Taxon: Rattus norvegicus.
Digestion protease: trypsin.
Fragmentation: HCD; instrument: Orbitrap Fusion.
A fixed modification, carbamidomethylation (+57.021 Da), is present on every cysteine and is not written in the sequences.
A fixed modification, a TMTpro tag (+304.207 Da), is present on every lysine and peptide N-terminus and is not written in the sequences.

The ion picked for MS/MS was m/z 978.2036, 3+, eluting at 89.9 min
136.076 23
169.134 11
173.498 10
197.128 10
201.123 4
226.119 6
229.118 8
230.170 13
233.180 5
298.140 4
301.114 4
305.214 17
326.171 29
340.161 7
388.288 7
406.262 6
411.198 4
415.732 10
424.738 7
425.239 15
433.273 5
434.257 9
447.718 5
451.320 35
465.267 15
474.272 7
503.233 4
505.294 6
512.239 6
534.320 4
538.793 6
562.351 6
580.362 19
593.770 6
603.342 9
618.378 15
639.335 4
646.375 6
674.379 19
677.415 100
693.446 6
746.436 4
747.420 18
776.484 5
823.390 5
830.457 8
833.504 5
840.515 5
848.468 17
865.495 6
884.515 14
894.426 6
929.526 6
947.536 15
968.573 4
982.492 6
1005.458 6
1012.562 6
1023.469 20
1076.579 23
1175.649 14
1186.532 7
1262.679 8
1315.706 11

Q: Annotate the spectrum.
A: [(451.320, "y1"), (580.362, "y2"), (677.415, "y3"), (776.484, "y4"), (833.504, "y5"), (538.793, "y7²⁺"), (434.257, "b1"), (505.294, "b2"), (618.378, "b3"), (747.420, "b4"), (848.468, "b5"), (947.536, "b6"), (1076.579, "b7"), (1175.649, "b8"), (1262.679, "b9"), (562.351, "y2-H2O"), (830.457, "b5-H2O"), (929.526, "b6-H2O"), (1315.706, "b10-H2O"), (406.262, "a1"), (169.134, "internal PV-CO"), (197.128, "internal PV"), (201.123, "internal TV"), (229.118, "internal VE"), (301.114, "internal DQG"), (326.171, "internal PVE"), (425.239, "internal PVEV"), (639.335, "internal PVEVVD"), (305.214, "cleaved tag")]

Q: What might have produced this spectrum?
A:
1. EALETVEVSAPVEVVDQGVPEK (very high, 99%)

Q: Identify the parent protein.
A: Eukaryotic translation initiation factor 5B (Eif5b, B2GUV7), residues 461 to 482 (other genes whose proteins hold it: 2).